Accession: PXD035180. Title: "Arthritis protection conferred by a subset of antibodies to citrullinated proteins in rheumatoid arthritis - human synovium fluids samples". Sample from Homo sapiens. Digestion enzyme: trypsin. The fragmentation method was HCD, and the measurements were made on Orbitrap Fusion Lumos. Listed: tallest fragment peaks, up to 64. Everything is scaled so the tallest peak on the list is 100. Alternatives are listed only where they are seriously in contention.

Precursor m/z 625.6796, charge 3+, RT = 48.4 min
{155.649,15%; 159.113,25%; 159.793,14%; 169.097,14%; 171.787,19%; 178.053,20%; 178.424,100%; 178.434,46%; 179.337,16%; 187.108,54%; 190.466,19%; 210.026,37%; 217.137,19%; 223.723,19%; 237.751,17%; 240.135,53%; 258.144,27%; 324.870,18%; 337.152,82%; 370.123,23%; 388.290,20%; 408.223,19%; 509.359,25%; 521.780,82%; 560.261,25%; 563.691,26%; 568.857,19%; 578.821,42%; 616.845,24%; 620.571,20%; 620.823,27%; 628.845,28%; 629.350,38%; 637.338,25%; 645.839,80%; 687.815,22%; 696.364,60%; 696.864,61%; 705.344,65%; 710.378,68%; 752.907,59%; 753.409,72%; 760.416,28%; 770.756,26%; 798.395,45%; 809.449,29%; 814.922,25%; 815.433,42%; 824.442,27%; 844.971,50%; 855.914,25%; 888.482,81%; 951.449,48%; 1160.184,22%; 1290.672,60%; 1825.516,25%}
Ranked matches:
1. VSALLTPAEQTGTW[Dioxidation]KLK | speculative
Measured neutral mass: 1874.017 Da
Ions assigned:
388.29 → y3
1290.67 → y11
645.84 → y11++
696.36 → y12++
752.91 → y13++
809.45 → y14++
844.97 → y15++
888.48 → y16++
187.11 → b2
258.14 → b3
169.10 → b2-H2O
240.14 → b3-H2O
159.11 → a2
696.86 → y12++ isotope
753.41 → y13++ isotope